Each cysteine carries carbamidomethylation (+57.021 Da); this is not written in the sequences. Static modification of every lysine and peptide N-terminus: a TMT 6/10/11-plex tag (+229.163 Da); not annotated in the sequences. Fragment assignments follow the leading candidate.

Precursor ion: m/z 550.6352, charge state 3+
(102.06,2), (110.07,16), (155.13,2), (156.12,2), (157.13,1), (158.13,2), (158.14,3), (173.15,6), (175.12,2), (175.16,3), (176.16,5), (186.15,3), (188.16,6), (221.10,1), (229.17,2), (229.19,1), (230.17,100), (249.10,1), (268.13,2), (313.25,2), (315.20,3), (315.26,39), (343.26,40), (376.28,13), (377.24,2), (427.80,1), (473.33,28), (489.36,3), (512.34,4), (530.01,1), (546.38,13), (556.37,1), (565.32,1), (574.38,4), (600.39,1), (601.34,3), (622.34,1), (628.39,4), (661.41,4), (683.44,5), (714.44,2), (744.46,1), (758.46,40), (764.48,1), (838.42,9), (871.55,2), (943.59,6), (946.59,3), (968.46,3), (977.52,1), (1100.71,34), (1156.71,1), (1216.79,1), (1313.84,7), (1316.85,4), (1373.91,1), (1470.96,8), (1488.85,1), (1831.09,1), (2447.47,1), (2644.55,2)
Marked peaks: 376.28 y1, 489.36 y2, 546.38 y3, 683.44 y4, 377.24 b1, 565.32 b3, 622.34 b4, 838.42 b6, 102.06 Imm-E, 110.07 Imm-H, 230.17 intact tag
Top candidate: FSTGTDEHGLK
Certainty: high
Elemental formula: C67[13C]8H118N16[15N]2O23
Precursor mass error: +0.7 ppm
Backbone bonds with an ion: 8 of 10
From protein: Methionine--tRNA ligase, mitochondrial (MARS2, Q96GW9)
Location: 88-98
Neutral mass: 1648.884 Da

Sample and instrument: Sample from Homo sapiens. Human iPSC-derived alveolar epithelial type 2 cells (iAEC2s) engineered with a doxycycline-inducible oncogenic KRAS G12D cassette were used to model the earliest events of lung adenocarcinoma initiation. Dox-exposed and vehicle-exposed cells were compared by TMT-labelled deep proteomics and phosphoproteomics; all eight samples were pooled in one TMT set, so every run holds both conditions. Recorded for this sample: strain: iPSC line with NKX2-1 GFP and SFTPC tdTomato reporters; material: iPSC-derived alveolar epithelial type 2 cells; genotype: doxycycline-inducible KRAS G12D in AAVS1; extract: whole proteome; tmt mix: doxycycline vs vehicle. Digestion was done with trypsin. Instrument | Q Exactive HF-X. Where isotope peaks gave a fragment's charge, it was converted to its singly charged m/z.